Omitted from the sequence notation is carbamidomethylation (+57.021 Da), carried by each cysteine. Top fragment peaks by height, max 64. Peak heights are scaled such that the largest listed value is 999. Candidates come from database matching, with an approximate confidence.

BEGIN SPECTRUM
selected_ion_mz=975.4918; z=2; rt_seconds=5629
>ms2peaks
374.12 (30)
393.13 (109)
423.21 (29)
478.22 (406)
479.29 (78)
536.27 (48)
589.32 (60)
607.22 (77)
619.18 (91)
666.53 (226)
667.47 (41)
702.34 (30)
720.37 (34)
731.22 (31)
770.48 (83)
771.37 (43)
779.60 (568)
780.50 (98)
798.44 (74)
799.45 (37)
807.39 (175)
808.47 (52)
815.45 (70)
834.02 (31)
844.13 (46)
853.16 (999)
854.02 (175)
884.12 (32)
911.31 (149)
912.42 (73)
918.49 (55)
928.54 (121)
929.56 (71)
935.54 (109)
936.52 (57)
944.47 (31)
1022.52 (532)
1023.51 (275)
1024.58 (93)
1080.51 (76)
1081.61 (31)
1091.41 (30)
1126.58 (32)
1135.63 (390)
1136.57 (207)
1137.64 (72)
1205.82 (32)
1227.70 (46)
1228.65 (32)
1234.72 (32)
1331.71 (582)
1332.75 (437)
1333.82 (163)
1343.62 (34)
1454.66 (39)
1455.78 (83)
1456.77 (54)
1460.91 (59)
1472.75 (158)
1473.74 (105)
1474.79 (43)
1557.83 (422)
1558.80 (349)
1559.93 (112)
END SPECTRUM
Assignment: MNFPEPVISQSLEPFSK (99%)
Molecular formula: C89H136N20O27S
Monoisotopic mass: 1948.9605 Da
Backbone bonds with an ion: 12 of 16
Protein's organism: Mesomycoplasma hyopneumoniae
What each peak is:
y4	478.22
y5	607.22
y6	720.37
y7	807.39
y8	935.54
y9	1022.52
y10	1135.63
y11	1234.72
y12	1331.71
y12^2	666.53
y13	1460.91
y14	1557.83
y14^2	779.60
y15^2	853.16
b3	393.13
b5	619.18
b7	815.45
b8	928.54
b12	1343.62
b13	1472.75
y5-H2O	589.32
y6-H2O	702.34
y8-NH3	918.49
y14-H2O^2	770.48
b7-NH3	798.44
b10-NH3	1126.58
b13-H2O	1454.66
b13-NH3	1455.78
y4 M+1	479.29
b7-NH3 M+1	799.45
y7 M+1	808.47
b8 M+1	929.56
y8 M+1	936.52
y9 M+1	1023.51
y10 M+1	1136.57
y12 M+1	1332.75
b13-NH3 M+1	1456.77
b13 M+1	1473.74
y14 M+1	1558.80

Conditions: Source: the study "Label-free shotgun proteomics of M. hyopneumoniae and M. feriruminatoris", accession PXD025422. Species in the dataset: Mesomycoplasma hyopneumoniae 232 and Mycoplasma feriruminatoris. Sample conditions: strain: 232; material: cells; medium: Hayflick medium without glucose with 0.5% sodium pyruvate; time: 48 h growth. The peptides result from digestion with trypsin. Acquisition details: instrument LTQ Orbitrap Velos, fragmentation CID. Low-resolution MS/MS; allow 0.5 m/z on fragment masses.